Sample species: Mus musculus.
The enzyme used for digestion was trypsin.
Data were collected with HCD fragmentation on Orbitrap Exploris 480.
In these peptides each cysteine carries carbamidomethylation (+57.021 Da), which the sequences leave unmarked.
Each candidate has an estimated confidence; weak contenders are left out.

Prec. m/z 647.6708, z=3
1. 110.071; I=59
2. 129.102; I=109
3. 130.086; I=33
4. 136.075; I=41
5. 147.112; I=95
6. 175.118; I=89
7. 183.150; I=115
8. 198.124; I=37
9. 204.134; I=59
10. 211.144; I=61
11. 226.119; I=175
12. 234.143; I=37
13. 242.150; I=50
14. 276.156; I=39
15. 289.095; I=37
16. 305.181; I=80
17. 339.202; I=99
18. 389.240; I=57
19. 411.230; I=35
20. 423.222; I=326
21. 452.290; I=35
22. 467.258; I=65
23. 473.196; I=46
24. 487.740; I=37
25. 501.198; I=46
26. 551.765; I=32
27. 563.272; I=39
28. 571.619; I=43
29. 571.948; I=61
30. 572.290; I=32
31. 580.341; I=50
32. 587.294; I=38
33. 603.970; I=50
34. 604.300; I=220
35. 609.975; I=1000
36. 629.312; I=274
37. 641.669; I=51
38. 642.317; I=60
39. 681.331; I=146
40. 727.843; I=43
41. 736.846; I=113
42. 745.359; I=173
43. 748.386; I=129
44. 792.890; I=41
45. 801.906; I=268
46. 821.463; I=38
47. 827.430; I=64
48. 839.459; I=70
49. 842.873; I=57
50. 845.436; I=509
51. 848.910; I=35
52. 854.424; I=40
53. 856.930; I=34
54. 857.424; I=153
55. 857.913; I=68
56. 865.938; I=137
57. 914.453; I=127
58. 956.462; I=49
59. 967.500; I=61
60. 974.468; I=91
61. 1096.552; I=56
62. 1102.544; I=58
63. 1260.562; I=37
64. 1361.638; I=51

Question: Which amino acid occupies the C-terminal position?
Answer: That is lysine (K).

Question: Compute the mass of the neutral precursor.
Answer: 1939.991 Da. Working: subtract the proton mass 1.00728 from the m/z, then multiply by 3.

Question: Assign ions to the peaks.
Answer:
129.102  y1-H2O+
130.086  y1-NH3+
147.112  y1+
183.150  a2+
198.124  internal PQ-CO
204.134  y2+
211.144  b2+
226.119  internal PQ
242.150  internal QL
305.181  y3+
339.202  b3+
423.222  y8++
452.290  b4+
467.258  internal PQLQ
487.740  y9++
551.765  y10++
563.272  y5+
580.341  b5+
587.294  y11++
609.975  y17+++
641.669  precursor-H2O+++
681.331  y13++
736.846  y14-NH3++
745.359  y14++
748.386  y7+
792.890  y15-H2O++
801.906  y15++
821.463  b8-H2O+
827.430  y8-H2O+
839.459  b8+
845.436  y8+
856.930  y16-H2O++
857.424  y16-NH3++
865.938  y16++
914.453  y17++
956.462  y9-H2O+
974.468  y9+
1096.552  b10+
1102.544  y10+
1361.638  y13+

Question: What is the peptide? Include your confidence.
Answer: LPQLQTSAQEPGKEETGK
Estimated confidence: 99%
Next best: nothing close